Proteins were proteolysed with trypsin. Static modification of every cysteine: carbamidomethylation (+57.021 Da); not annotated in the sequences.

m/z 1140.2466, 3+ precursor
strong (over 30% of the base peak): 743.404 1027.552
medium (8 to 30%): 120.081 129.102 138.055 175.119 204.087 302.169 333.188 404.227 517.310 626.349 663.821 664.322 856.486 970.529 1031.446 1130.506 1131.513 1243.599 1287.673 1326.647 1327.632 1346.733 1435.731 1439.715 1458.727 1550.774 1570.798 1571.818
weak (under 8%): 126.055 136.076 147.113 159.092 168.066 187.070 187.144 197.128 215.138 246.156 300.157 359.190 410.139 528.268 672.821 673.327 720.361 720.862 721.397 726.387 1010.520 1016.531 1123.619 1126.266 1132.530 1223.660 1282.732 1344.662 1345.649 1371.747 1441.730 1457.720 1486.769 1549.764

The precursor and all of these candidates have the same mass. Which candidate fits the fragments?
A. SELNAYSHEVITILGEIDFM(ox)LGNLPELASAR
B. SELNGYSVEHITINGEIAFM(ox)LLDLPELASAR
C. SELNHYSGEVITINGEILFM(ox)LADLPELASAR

Choice A, SELNAYSHEVITILGEIDFM(ox)LGNLPELASAR.

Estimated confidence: very high, 99%
Fragment matches:
y7	743.404
y10	1027.552
y3	333.188
b11	1243.599
y9	970.529
imm F	120.081
b10+i	1131.513
y8	856.486
y4	404.227
b10	1130.506
b12-NH3	1327.632
b12-NH3(2+)	664.322
y1	175.119
b13-H2O	1439.715
b12-H2O	1326.647
y5	517.310
y12	1287.673
y14+i	1550.774
b12-H2O(2+)	663.821
b14	1570.798
b9	1031.446
a3	302.169
b13+i	1458.727
int. IT-CO	187.144
imm Y	136.076
b13	1457.720
b12	1344.662
y14	1549.764
y2	246.156
b13-NH3(2+)	720.862
b13-H2O(2+)	720.361
b12(2+)+i	673.327
y10-NH3	1010.520
int. LGE	300.157
int. IT-H2O	197.128
int. IT	215.138
int. DFM(ox)	410.139
y11-NH3	1123.619
b12(2+)	672.821
int. GE	187.070
y7-NH3	726.387